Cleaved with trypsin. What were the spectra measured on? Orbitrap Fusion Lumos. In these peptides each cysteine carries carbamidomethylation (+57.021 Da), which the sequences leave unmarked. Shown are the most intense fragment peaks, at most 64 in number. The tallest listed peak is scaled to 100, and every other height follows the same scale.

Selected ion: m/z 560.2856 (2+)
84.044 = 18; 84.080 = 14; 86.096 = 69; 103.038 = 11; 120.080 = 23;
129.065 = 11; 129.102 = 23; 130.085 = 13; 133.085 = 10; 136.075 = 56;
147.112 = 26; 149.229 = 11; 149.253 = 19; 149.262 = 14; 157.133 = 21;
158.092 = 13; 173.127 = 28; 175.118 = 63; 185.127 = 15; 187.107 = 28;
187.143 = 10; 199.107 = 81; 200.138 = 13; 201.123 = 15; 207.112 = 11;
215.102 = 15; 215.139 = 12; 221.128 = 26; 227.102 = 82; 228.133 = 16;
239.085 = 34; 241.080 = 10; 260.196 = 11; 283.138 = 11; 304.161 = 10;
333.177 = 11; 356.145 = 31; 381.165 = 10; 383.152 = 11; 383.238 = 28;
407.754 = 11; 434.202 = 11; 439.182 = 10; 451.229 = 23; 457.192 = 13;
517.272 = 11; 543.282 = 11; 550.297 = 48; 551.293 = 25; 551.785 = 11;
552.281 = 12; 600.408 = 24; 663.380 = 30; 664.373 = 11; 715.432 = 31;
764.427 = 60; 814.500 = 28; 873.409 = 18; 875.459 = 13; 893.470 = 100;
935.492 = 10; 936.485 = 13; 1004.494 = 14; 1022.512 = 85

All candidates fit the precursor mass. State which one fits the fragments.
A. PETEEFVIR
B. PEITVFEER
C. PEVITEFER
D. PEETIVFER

Answer: D
Matching the b and y ions to the spectrum gives 6 for A, 5 for B, 6 for C and 11 for D.

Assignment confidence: near certain, 99%
Peaks accounted for:
imm E-18 84.044
imm L/I 86.096
imm F 120.080
y1-17 158.092
y1 175.118
internal-TI-28 187.143
a2 199.107
internal-TI 215.139
b2 227.102
y2 304.161
b3 356.145
y3-17 434.202
b4-18 439.182
y3 451.229
b4 457.192
y4 550.297
y5 663.380
y6 764.427
y7-18 875.459
y7 893.470
y8-18 1004.494
y8 1022.512